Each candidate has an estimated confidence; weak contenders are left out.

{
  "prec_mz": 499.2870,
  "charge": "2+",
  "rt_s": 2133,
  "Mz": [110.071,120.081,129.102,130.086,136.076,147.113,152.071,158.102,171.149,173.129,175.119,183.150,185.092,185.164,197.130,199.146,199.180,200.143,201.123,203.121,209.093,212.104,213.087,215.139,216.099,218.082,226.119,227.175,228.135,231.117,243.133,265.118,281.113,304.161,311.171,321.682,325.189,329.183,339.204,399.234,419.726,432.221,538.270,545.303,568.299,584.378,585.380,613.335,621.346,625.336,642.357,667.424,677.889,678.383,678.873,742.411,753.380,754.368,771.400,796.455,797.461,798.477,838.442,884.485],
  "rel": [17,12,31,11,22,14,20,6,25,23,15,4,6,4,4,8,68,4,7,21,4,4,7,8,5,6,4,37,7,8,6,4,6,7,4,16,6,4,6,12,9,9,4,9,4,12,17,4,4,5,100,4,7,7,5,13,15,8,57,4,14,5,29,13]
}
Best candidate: LLEPLQER, 99%
Theoretical neutral mass: 996.5604 Da
Matched intensity: 43%
Backbone bonds with an ion: 7 of 7
Neutral mass: 996.559 Da
Assignments: y1 = 175.12, y2 = 304.16, y3 = 432.22, y4 = 545.30, y5 = 642.36, y5++ = 321.68, y6 = 771.40, y7 = 884.49, b2 = 227.18, y5-NH3 = 625.34, y6-NH3 = 754.37, a2 = 199.18, int. LE-CO = 215.14, int. LE = 243.13, int. PLQ = 339.20

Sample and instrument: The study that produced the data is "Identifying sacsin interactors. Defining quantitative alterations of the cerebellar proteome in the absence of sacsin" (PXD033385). Species listed for the study: Homo sapiens and Mus musculus. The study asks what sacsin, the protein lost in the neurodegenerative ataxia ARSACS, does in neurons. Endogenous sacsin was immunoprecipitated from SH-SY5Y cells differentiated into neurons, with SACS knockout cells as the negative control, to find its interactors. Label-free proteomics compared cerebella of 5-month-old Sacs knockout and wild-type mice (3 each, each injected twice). Recorded for this sample: strain: C57BL/6; material: cerebellum; genotype: wild type; extract: whole tissue lysate (8 M urea); method: Orbitrap Exploris 480. Proteins were proteolysed with trypsin. These are HCD spectra.